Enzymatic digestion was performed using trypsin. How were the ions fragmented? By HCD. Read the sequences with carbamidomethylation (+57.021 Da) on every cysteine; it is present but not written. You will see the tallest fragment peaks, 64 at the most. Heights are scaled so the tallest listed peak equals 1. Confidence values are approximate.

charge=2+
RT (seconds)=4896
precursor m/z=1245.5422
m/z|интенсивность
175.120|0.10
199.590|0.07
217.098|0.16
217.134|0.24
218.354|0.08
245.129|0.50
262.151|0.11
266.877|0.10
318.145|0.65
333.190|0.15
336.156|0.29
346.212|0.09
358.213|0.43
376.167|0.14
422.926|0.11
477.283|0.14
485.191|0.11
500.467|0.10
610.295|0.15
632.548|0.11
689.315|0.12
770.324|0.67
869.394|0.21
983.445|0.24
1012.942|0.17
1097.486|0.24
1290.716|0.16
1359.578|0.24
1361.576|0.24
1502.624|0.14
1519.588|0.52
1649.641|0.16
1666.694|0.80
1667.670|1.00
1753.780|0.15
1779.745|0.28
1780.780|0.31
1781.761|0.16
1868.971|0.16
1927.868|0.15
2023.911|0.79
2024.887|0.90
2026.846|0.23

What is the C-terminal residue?
That is arginine (R).

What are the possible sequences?
FSTMPFLFCDFNNVCNYASR
Estimated probability: 99%

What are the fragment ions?
y1 = 175.120, y2 = 262.151, y3 = 333.190, y5 = 610.295, y6 = 770.324, y7 = 869.394, y8 = 983.445, y9 = 1097.486, y11 = 1359.578, y12 = 1519.588, y13 = 1666.694, y14 = 1779.745, y16 = 2023.911, b3 = 336.156, y2-NH3 = 245.129, y13-NH3 = 1649.641, b2-H2O = 217.098, b3-H2O = 318.145, int. PFL = 358.213, int. MPF = 376.167

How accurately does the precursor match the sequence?
The m/z calculates to 1245.5374, so the error is +3.8 ppm.

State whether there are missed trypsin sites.
There are none.